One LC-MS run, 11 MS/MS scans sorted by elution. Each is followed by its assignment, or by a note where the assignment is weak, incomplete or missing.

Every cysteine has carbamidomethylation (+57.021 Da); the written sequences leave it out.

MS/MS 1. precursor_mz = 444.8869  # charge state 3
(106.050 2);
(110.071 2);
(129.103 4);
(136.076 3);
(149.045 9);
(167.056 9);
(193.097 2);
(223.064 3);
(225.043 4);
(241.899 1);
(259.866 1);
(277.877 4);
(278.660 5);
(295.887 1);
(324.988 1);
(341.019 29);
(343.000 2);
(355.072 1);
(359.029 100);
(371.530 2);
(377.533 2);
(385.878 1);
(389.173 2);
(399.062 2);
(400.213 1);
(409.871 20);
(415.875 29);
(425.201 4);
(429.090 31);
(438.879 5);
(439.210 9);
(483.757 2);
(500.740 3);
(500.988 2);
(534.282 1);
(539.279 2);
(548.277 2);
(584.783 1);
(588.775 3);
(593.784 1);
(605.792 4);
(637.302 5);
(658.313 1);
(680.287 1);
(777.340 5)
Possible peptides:
1. RGWRPSSREDS, probability 0.90
Cleavages seen: 5 of 10 | Protein: Chromogranin-A (CHGA, P10645) | Measured neutral mass: 1331.639 Da | Order not shown by the fragments: G2-W3, S6-D10
Peak identities:
y1: 106.050
y6: 680.287
y7: 777.340
y7^2: 389.173
y10^2: 588.775
b3: 400.213
b4^2: 278.660
b8-NH3^2: 483.757
b9-NH3^2: 548.277
b10-NH3^2: 605.792
prec-H2O^3: 438.879
prec-NH3^3: 439.210

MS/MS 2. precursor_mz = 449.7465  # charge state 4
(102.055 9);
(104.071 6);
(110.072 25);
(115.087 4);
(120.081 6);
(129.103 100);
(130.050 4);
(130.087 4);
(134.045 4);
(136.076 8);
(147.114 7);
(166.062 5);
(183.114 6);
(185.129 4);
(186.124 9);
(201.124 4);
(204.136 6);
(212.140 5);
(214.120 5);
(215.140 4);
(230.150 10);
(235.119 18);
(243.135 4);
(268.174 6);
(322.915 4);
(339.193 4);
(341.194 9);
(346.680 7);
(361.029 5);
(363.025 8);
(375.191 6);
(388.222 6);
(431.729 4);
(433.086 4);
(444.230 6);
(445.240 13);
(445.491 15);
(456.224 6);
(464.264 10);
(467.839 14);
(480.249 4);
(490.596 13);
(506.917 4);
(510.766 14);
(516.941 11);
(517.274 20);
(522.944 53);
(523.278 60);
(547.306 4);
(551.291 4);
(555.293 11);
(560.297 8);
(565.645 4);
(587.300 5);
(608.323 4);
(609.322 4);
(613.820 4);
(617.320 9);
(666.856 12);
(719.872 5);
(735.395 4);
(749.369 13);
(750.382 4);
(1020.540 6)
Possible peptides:
1. KEEYAKGKIKSSQDGK, probability 0.70
Measured neutral mass: 1794.957 Da
Peak identities:
y1: 147.114
y2: 204.136
y8^2: 431.729
b6: 749.369
b6^2: 375.191
y1-H2O: 129.103
y1-NH3: 130.087
b12-NH3^2: 666.856
a2: 230.150
prec-H2O^4: 445.240
prec-NH3^4: 445.491
imm. E: 102.055
imm. Y: 136.076

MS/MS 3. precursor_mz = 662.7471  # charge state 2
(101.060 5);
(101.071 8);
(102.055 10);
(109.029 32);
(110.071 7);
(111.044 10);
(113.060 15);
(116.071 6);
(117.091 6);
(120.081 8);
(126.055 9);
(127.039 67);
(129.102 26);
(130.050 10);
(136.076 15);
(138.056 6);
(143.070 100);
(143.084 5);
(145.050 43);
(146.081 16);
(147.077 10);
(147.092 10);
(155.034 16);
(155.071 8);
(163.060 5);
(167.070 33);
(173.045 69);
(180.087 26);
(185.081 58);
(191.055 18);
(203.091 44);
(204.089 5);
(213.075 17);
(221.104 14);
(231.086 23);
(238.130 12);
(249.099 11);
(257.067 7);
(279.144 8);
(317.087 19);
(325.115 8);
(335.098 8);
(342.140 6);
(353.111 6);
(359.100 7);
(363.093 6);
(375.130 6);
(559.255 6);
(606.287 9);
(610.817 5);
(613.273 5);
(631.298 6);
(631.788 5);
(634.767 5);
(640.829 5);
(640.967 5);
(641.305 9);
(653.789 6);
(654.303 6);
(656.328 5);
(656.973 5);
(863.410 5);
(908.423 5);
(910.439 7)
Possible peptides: unassigned
Measured neutral mass: 1323.480 Da

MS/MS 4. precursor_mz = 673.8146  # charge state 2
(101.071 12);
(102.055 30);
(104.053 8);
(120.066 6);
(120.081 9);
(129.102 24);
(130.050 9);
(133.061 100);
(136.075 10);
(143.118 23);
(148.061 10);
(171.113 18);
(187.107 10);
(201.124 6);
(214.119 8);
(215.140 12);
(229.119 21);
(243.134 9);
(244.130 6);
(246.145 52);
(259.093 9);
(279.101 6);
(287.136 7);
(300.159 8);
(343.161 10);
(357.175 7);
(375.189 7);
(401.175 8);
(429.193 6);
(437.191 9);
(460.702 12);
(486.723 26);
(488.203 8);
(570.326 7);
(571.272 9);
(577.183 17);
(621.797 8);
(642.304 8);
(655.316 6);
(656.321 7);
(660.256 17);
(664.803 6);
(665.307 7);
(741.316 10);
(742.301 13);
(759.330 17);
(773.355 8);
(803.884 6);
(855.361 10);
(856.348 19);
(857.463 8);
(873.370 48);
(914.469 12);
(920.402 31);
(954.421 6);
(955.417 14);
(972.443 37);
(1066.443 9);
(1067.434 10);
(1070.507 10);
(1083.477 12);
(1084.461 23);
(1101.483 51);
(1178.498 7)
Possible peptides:
1. TGQNSGDVNVEIN, probability 0.99
Cleavages seen: 8 of 12 | Protein: Keratin, type I cytoskeletal 9 (KRT9, P35527) | Measured neutral mass: 1345.615 Da | Order not shown by the fragments: T1-Q3, S5-D7
Peak identities:
y1: 133.061
y2: 246.145
y3: 375.189
b3: 287.136
b4: 401.175
b7: 660.256
b8: 759.330
b9: 873.370
b10: 972.443
b11: 1101.483
y2-NH3: 229.119
y3-H2O: 357.175
y5-NH3: 571.272
b8-H2O: 741.316
b8-NH3: 742.301
b9-H2O: 855.361
b9-NH3: 856.348
b10-H2O: 954.421
b10-NH3: 955.417
b11-H2O: 1083.477
b11-NH3: 1084.461
prec-H2O^2: 664.803
prec-NH3^2: 665.307
internal VN: 214.119
internal EI-CO: 215.140
internal EI: 243.134
internal NVE: 343.161
imm. Q: 101.071
imm. E: 102.055

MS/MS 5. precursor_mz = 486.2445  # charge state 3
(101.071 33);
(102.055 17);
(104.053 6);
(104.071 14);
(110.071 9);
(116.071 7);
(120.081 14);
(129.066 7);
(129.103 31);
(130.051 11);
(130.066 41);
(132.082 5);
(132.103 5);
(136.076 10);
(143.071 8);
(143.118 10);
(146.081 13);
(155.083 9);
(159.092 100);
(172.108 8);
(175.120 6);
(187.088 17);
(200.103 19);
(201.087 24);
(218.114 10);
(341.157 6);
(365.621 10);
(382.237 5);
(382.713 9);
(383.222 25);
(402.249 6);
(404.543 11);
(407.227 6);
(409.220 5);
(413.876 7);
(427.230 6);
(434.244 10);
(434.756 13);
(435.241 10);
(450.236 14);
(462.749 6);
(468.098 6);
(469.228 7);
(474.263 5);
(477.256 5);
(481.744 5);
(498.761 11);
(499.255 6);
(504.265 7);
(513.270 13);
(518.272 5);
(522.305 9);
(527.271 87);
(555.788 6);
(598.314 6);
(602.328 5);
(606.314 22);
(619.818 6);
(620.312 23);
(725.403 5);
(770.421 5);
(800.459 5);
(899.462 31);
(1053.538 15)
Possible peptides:
1. AENKDKPNRGEAQ, probability 0.75
Measured neutral mass: 1455.712 Da
Peak identities:
y2: 218.114
y8: 899.462
y8^2: 450.236
b2: 201.087
b9: 1053.538
b9^2: 527.271
b10^2: 555.788
b11^2: 620.312
y1-H2O: 129.066
y1-NH3: 130.051
y2-H2O: 200.103
y11-H2O^2: 619.818
b9-H2O^2: 518.272
imm. Q: 101.071
imm. E: 102.055

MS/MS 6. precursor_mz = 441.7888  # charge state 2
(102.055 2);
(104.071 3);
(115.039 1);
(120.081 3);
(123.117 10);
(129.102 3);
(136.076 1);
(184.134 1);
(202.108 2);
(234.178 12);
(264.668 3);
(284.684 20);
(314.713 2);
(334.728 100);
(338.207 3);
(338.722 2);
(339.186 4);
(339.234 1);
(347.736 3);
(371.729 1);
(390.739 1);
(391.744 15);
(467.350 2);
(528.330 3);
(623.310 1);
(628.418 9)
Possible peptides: unknown
Measured neutral mass: 881.563 Da

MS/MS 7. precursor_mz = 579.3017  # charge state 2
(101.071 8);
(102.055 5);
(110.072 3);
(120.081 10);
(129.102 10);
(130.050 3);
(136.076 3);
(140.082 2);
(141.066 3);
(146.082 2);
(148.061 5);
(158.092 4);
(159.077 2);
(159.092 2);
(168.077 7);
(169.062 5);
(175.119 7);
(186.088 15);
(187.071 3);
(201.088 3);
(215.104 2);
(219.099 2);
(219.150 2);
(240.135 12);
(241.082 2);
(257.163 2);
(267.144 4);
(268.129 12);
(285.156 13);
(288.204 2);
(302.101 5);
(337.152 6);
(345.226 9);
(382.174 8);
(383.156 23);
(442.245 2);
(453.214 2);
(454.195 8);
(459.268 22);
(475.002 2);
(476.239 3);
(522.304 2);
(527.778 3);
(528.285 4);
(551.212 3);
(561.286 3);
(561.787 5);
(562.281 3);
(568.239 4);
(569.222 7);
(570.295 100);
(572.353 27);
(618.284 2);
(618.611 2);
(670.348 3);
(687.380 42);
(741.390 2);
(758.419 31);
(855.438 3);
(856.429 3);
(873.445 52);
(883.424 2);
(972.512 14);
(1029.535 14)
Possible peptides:
1. QGVDADINGLR, probability 0.99
Cleavages seen: 10 of 10 | Protein: Keratin, type I cytoskeletal 9 (KRT9, P35527) | Measured neutral mass: 1156.589 Da | Order not shown by the fragments: none
Peak identities:
y1: 175.119
y2: 288.204
y3: 345.226
y4: 459.268
y5: 572.353
y6: 687.380
y7: 758.419
y8: 873.445
y9: 972.512
y10: 1029.535
b2: 186.088
b3: 285.156
y4-NH3: 442.245
y6-NH3: 670.348
y7-NH3: 741.390
y8-H2O: 855.438
b2-H2O: 168.077
b2-NH3: 169.062
b3-H2O: 267.144
b3-NH3: 268.129
b4-H2O: 382.174
b4-NH3: 383.156
b5-H2O: 453.214
b5-NH3: 454.195
b6-H2O: 568.239
b6-NH3: 569.222
a1: 101.071
a2: 158.092
a3: 257.163
prec-H2O^2: 570.295
internal DA-CO: 159.077
internal DA: 187.071
internal VD: 215.104
internal DAD: 302.101

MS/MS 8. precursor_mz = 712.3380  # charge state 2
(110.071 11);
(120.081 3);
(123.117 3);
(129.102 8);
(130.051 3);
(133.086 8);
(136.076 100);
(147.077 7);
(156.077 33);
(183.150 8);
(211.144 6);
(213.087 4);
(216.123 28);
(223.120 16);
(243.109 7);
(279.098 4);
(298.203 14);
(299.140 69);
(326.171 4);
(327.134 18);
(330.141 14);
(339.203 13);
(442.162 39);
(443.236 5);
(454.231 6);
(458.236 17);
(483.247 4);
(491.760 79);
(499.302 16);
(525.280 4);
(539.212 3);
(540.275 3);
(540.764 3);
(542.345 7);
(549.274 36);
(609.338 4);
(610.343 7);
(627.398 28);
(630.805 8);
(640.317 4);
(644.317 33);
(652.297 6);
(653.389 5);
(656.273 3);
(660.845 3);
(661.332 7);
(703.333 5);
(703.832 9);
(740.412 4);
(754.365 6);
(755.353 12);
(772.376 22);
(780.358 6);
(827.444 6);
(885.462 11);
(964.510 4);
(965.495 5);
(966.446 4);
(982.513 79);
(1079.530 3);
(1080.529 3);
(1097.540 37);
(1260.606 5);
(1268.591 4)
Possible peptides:
1. YYDPLQWKSSH, probability 0.99
Cleavages seen: 10 of 10 | Protein: Secretogranin-1 (CHGB, P05060) | Measured neutral mass: 1422.661 Da | Order not shown by the fragments: none
Peak identities:
y1: 156.077
y2: 243.109
y3: 330.141
y4: 458.236
y5: 644.317
y6: 772.376
y7: 885.462
y7^2: 443.236
y8: 982.513
y8^2: 491.760
y9: 1097.540
y9^2: 549.274
y10: 1260.606
y10^2: 630.805
b2: 327.134
b3: 442.162
b4: 539.212
b5: 652.297
b6: 780.358
b7: 966.446
b10: 1268.591
y6-H2O: 754.365
y6-NH3: 755.353
y8-H2O: 964.510
y8-NH3: 965.495
y8-NH3^2: 483.247
y9-H2O: 1079.530
y9-NH3^2: 540.764
a2: 299.140
prec-H2O^2: 703.333
internal PL-CO: 183.150
internal PL: 211.144
internal DP: 213.087
internal YD: 279.098
internal DPL: 326.171
internal PLQ: 339.203
internal DPLQ: 454.231
internal PLQW: 525.280
internal PLQWKS: 740.412
imm. H: 110.071
imm. Y: 136.076
prec-H2O^2 iso1: 703.832
y9-H2O iso1: 1080.529

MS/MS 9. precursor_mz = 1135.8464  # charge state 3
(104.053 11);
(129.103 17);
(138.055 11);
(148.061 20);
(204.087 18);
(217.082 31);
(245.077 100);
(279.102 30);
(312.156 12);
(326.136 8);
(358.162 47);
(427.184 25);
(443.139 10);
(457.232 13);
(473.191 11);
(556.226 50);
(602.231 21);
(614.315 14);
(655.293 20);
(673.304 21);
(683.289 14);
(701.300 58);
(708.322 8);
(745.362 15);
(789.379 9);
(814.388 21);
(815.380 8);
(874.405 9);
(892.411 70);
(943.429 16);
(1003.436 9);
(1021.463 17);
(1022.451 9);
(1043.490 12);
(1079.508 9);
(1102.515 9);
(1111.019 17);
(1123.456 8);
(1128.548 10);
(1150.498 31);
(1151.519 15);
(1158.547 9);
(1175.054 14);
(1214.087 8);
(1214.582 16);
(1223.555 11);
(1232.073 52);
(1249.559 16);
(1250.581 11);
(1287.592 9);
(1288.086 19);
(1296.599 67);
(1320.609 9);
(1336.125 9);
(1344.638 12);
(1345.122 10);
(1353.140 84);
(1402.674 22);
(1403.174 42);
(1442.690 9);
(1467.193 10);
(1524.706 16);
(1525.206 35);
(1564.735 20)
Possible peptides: unidentified
Measured neutral mass: 3404.517 Da

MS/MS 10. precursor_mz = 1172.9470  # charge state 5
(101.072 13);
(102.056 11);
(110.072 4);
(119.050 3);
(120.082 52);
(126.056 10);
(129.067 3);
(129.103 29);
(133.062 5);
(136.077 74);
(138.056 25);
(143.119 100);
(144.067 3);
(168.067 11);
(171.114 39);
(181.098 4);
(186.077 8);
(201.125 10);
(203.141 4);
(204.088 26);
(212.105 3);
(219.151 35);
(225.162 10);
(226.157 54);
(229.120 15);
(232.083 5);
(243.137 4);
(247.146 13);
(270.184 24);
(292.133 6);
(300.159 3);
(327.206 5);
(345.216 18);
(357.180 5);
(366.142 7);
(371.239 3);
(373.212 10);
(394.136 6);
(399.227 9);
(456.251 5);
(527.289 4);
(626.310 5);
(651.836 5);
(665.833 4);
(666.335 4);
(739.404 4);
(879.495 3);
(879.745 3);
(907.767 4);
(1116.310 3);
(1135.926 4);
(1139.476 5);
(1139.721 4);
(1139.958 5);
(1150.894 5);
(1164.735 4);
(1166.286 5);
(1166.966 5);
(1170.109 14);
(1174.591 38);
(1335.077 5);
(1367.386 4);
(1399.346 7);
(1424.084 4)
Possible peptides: unknown
Measured neutral mass: 5859.699 Da

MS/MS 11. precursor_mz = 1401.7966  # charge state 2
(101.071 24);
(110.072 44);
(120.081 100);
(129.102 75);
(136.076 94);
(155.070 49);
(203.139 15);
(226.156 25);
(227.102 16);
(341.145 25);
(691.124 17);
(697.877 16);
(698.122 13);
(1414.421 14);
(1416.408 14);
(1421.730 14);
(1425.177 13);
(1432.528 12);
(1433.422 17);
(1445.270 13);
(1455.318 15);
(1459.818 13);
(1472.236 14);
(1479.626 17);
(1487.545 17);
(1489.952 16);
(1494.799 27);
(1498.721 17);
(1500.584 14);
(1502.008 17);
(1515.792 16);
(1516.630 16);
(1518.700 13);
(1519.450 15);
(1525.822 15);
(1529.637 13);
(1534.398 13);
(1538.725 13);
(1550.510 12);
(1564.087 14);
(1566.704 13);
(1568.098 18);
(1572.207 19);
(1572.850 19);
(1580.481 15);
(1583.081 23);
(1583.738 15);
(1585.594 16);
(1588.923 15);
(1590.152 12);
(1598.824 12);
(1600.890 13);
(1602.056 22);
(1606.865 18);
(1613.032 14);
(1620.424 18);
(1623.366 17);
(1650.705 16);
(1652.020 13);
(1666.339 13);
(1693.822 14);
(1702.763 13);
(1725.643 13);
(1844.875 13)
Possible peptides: no reliable match
Measured neutral mass: 2801.579 Da

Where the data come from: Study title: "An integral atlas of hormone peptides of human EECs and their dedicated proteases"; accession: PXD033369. Taxonomy: Homo sapiens. Experimental condition: genotype: wild type. The peptides were measured without protease digestion. The instrument in this experiment was Orbitrap Exploris 480.